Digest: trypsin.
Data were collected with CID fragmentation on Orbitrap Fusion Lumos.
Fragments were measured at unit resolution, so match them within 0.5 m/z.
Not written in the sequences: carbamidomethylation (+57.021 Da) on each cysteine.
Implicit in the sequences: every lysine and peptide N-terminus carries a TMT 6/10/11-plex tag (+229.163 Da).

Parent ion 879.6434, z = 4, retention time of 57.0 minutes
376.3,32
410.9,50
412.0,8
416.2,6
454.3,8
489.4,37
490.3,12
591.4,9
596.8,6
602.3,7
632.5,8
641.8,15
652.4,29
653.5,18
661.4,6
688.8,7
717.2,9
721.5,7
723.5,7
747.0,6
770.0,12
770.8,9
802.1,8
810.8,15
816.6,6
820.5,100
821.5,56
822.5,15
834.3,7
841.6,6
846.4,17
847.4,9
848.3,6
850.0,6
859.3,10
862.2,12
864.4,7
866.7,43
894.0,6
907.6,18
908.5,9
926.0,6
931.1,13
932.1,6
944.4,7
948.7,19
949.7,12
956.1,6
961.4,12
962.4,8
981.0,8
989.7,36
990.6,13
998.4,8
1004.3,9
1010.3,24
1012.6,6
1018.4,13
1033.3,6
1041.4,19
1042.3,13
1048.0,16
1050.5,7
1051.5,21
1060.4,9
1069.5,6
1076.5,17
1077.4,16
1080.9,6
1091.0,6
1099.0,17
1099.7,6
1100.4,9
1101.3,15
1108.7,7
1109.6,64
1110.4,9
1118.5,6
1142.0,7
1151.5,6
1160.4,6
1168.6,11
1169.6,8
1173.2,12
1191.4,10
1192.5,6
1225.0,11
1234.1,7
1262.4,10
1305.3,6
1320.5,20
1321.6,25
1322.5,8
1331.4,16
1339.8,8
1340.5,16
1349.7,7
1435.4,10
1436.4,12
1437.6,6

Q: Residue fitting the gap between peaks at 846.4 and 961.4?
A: The spacing of 115.0 matches aspartate (D), whose residue mass is 115.0.

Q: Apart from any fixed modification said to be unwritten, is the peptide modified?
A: No, none.

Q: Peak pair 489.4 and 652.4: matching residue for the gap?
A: Difference 163.0, in line with tyrosine (Y) (residue mass 163.1).

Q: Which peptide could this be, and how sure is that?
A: {"GEADDEDDDEDGQDNQGTVTEGSSPAYLK": "99%"}

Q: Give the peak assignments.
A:
376.3,y1
410.9,y5 2+
416.2,b2
454.3,y6 2+
489.4,y2
490.3,y2 13C
602.3,b4
652.4,y3
717.2,b5
723.5,y4
770.0,y13 2+
820.5,y5
821.5,y5 13C
846.4,b6
847.4,b6 13C
859.3,b14-H2O 2+
907.6,y6
908.5,y6 13C
948.7,y16 2+
961.4,b7
962.4,b7 13C
989.7,b16 2+
1012.6,y17 2+
1018.4,b17 2+
1051.5,y8
1076.5,b8
1168.6,b20 2+
1191.4,b9
1192.5,b9 13C
1320.5,b10
1435.4,b11

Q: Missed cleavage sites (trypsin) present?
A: No.